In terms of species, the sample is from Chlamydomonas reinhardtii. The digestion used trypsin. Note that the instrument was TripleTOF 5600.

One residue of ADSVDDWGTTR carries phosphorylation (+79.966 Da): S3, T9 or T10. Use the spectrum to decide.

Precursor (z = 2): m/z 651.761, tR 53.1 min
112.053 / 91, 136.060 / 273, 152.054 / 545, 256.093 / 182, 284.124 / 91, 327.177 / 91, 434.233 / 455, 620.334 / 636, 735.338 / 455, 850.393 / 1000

It is S3, and not T9, that fits y4 at 434.233 and y6 at 735.338. It is S3, and not T10, that fits y4 at 434.233 and y6 at 735.338. ADS[Phospho]VDDWGTTR, modified at S3.

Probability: 90%
Fragment annotation: b3-H3PO4 (256.093), y4 (434.233), y6 (735.338)